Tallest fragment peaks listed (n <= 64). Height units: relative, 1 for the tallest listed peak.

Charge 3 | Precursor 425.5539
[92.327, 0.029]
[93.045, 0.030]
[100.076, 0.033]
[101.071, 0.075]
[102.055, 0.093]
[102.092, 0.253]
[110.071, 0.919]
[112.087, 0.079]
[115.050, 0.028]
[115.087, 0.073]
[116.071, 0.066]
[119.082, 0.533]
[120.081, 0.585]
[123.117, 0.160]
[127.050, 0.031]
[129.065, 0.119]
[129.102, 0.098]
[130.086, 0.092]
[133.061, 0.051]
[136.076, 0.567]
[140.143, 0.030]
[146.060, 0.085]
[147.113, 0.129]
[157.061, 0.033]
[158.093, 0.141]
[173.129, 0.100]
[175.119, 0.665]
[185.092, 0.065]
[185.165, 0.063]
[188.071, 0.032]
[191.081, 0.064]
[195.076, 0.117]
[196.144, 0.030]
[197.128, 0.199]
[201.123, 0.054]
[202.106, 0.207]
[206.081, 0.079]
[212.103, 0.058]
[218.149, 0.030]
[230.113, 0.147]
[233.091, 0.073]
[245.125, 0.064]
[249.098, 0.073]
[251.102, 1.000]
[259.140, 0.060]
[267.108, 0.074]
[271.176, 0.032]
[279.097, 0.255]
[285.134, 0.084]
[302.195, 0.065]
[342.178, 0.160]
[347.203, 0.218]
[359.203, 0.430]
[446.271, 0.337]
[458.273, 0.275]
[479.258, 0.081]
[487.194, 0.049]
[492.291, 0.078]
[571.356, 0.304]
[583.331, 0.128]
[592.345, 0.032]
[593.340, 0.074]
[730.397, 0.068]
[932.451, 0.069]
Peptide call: TQISDFHVATR (prob. 99%)
Modifications: none
Cleavages seen: 7 of 10
Measured neutral mass: 1273.640 Da
Cleavage: one end was not made by the enzyme
Residues whose order the peaks leave open: T1-Q2, S4-D5, A9-T10
Explained peaks:
m/z 101.071: immonium Q
m/z 110.071: immonium H
m/z 112.087: immonium R-17
m/z 120.081: immonium F
m/z 158.093: y(1)-17
m/z 175.119: y(1)
m/z 212.103: b(2)-18
m/z 230.113: b(2)
m/z 259.140: y(2)-17
m/z 347.203: y(3)
m/z 446.271: y(4)
m/z 487.194: SDFH internal
m/z 583.331: y(5)
m/z 730.397: y(6)
m/z 932.451: y(8)

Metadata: The digest was prepared with trypsin. The fragments were produced by HCD.